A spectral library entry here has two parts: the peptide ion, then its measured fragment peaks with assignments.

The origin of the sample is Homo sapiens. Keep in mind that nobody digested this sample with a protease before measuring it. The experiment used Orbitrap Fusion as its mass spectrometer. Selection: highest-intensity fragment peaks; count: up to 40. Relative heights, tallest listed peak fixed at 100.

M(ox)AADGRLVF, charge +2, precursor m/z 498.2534
```text
'102.054' '5'
'120.065' '16'
'120.081' '19' <F immonium>
'127.087' '16'
'155.081' '7' <b2-CH4SO>
'166.086' '19' <y1>
'173.442' '7'
'191.085' '37' <a2>
'203.103' '6'
'219.080' '18' <b2>
'226.119' '5' <b3-CH4SO>
'284.161' '7'
'290.117' '6' <b3>
'312.131' '8'
'375.135' '6'
'385.207' '16'
'398.288' '6'
'403.220' '5'
'426.283' '6' <internal GRLV>
'429.728' '11'
'444.294' '8'
'466.252' '10' <precursor-CH4SO(2+)>
'480.281' '8'
'481.217' '5'
'509.210' '7'
'511.239' '5'
'584.354' '6'
'591.362' '86' <y5>
'594.301' '7'
'612.347' '5'
'618.267' '5' <b6>
'622.295' '5'
'693.367' '14'
'706.388' '63' <y6>
'711.378' '9'
'731.351' '7' <b7>
'777.426' '79' <y7>
'787.411' '9'
'848.463' '40' <y8>
'858.447' '100'
```
Confidence: 99%

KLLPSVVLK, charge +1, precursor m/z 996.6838
```text
'156.077' '4'
'162.139' '4'
'173.444' '100'
'185.092' '9'
'197.165' '6'
'236.769' '4'
'250.325' '5'
'266.150' '21' <internal PSV-H2O>
'284.161' '52' <internal PSV>
'317.345' '8'
'337.260' '7'
'355.233' '13'
'355.270' '22' <b3>
'359.266' '11' <y3>
'369.250' '6'
'379.231' '7'
'383.230' '53' <internal PSVV>
'395.102' '6'
'397.245' '8' <internal LPSV>
'422.446' '9'
'468.318' '11'
'473.147' '38'
'496.313' '39' <internal PSVVL>
'566.854' '8'
'610.431' '13' <a6>
'624.411' '16' <y6-H2O>
'638.423' '40' <b6>
'642.419' '96' <y6>
'644.257' '7'
'709.497' '13' <a7>
'737.494' '37' <b7>
'755.505' '12' <y7>
'765.449' '8'
'850.580' '28' <b8>
'868.583' '13' <y8>
'881.463' '9'
'958.189' '8'
'1001.975' '9'
```
Confidence: 99%

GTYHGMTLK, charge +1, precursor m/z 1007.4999
```text
'173.442' '89'
'195.088' '12' <internal HG>
'273.135' '10' <internal YH-CO>
'290.118' '15' <internal GMT>
'301.130' '12' <internal YH>
'313.740' '10'
'313.778' '14'
'313.801' '12'
'313.823' '15'
'358.152' '11' <internal YHG>
'360.710' '9'
'409.165' '25'
'413.192' '15'
'417.721' '8'
'417.763' '17'
'417.797' '10'
'427.176' '10' <internal HGMT>
'431.204' '38' <a4>
'459.198' '49' <b4>
'488.225' '17' <a5>
'492.287' '12' <y4>
'498.210' '20' <b5-H2O>
'516.221' '82' <b5>
'522.250' '11'
'549.306' '60' <y5>
'571.263' '48'
'599.262' '11'
'619.267' '29' <a6>
'629.251' '13' <b6-H2O>
'647.262' '48' <b6>
'686.365' '42' <y6>
'720.314' '12' <a7>
'730.299' '100' <b7-H2O>
'748.308' '42' <b7>
'798.355' '13'
'833.392' '13' <a8>
'849.431' '13' <y7>
'861.392' '15' <b8>
'871.673' '15'
'989.493' '22' <precursor-H2O>
```
Confidence: 99%

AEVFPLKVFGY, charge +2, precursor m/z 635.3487
```text
'102.055' '5' <E immonium>
'110.071' '5'
'120.081' '25' <F immonium>
'129.102' '30'
'133.086' '23'
'136.076' '13' <Y immonium>
'155.081' '10'
'173.092' '36' <a2>
'173.439' '22'
'182.081' '13' <y1>
'183.149' '11' <internal PL-CO>
'201.087' '100' <b2>
'211.144' '13' <internal PL>
'219.149' '13'
'239.103' '11' <y2>
'245.129' '5' <internal FP>
'300.156' '32' <b3>
'317.218' '6'
'339.239' '31' <internal PLK>
'358.213' '6' <internal FPL>
'369.251' '7'
'412.240' '25' <y7(2+)>
'420.296' '7'
'422.124' '7'
'438.308' '40' <internal PLKV>
'486.308' '12' <internal FPLK>
'567.365' '13'
'585.377' '39' <internal PLKVF>
'613.335' '20' <y5>
'642.397' '17' <internal PLKVFG>
'684.444' '5'
'726.421' '8' <y6>
'774.341' '5'
'823.472' '55' <y7>
'880.667' '7'
'880.765' '7'
'936.854' '5'
'970.541' '12' <y8>
'1041.270' '5'
'1153.897' '6'
```
Confidence: 99%